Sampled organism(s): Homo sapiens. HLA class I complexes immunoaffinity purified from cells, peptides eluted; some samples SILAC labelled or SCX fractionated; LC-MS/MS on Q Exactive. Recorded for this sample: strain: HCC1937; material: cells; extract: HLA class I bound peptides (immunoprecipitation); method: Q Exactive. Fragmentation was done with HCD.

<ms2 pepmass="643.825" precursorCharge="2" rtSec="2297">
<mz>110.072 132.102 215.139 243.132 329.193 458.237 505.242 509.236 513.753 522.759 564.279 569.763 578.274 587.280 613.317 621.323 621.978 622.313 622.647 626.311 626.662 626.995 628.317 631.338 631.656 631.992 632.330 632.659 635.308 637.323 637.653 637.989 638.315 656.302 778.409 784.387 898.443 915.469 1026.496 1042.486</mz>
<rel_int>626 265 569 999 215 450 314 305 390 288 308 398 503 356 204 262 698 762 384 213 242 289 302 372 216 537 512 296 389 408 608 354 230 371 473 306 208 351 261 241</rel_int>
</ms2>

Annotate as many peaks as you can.
mz,ion
132.102,y1
631.338,y5
778.409,y6
915.469,y7
458.237,y7^2+
522.759,y8^2+
587.280,y9^2+
243.132,b2
509.236,b4
656.302,b5
784.387,b6
898.443,b7
1026.496,b8
513.753,b8^2+
578.274,b9^2+
505.242,b8-NH3^2+
569.763,b9-NH3^2+
215.139,a2
635.308,precursor-NH3^2+
110.072,imm H

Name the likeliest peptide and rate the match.
LEEHFKNQEL [0.99]

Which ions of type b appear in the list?
b2, b4, b5, b6, b7, b8 and b9.

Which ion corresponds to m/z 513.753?
Ion: b8^2+. m/z: 513.753. Corresponds to the first 8 residues (LEEHFKNQ), charge 2+.

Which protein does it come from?
Importin-5 (IPO5, O00410), residues 801 to 810.